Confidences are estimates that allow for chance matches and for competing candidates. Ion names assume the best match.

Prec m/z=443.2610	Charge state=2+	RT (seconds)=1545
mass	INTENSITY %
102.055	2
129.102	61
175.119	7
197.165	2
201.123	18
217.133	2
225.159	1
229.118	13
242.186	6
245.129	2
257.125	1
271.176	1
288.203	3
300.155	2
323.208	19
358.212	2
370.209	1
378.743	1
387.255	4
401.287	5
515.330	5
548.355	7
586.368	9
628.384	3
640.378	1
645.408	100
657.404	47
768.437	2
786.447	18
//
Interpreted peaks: imm(E) at 102.055, y1 at 175.119, a2 at 201.123, b2 at 229.118, int(AAN) at 257.125, y2-NH3 at 271.176, y2 at 288.203, b3 at 300.155, int(AANI) at 370.209, y3 at 401.287, y4 at 515.330, y5 at 586.368, y6-NH3 at 640.378, y6 at 657.404, y7-H2O at 768.437, y7 at 786.447
Suggested sequence: VEAANILR
Assignment confidence: 99%
Modifications: none; Monoisotopic mass: 884.5080 Da; Error: -0.6 ppm; Explained intensity: 39%; Bond coverage: 7 of 7; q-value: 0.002; Taxon: Akkermansia muciniphila; Precursor neutral mass: 884.507 Da; Specificity: one end was not made by the enzyme

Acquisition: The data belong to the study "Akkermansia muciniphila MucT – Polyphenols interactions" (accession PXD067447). The material is from Akkermansia muciniphila ATCC BAA-835. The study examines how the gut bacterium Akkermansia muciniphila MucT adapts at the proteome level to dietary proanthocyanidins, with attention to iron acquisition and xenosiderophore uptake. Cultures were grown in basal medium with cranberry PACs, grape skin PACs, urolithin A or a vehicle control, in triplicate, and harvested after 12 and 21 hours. The sample: strain: MucT (ATCC BAA-835); material: cells; medium: basal medium; treatment: vehicle control; time: 12 h. Protein cleavage by trypsin. These are HCD spectra acquired on Orbitrap Exploris 480.